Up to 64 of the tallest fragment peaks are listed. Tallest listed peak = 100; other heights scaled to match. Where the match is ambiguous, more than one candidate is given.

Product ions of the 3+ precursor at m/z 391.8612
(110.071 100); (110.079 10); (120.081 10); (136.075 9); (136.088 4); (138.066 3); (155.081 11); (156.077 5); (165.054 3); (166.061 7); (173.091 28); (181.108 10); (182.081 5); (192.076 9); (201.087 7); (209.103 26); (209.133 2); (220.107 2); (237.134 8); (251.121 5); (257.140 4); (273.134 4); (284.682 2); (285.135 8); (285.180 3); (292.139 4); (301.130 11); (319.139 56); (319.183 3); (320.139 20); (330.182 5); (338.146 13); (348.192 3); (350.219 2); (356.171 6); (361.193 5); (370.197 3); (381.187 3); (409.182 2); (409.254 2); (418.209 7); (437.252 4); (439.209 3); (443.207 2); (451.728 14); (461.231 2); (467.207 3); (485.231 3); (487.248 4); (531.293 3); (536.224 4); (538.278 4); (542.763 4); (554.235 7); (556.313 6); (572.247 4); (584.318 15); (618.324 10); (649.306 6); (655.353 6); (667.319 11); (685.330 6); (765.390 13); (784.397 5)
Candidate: AEAHFSLVHY - very high
Modified residues: none | Precursor mass error: +0.3 ppm | Matched intensity: 66% | Cleavage: one end was not made by the enzyme | Stretches of unproven order: A1-E2
Peak assignments:
y1 +Y	182.081
y2 +H	319.139
y3 +V	418.209
y4 +L	531.293
y5 +S	618.324
y6 +F	765.390
y7++ +H	451.728
y8++ +A	487.248
b2 +AE	201.087
b4 +AH	409.182
y2-H2O	301.130
y9-H2O++	542.763
a2	173.091
a4	381.187
int(AH-CO)	181.108
int(AH)	209.103
int(VH)	237.134
int(HF-CO)	257.140
int(HF)	285.135
int(FSL-H2O)	330.182
int(EAH)	338.146
int(FSL)	348.192
int(LVH)	350.219
int(AHF)	356.171
int(SLVH)	437.252
imm H	110.071
imm F	120.081
imm Y	136.075

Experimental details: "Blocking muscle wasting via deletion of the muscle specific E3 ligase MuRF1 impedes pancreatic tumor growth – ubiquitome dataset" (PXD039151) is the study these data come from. The sample is from Mus musculus. Conditions of this sample: material: tibialis anterior muscle (pooled); extract: diGly (K-ε-GG) ubiquitin remnant peptide enrichment. Proteolytic enzyme: trypsin. Acquisition: HCD on Orbitrap Fusion Lumos.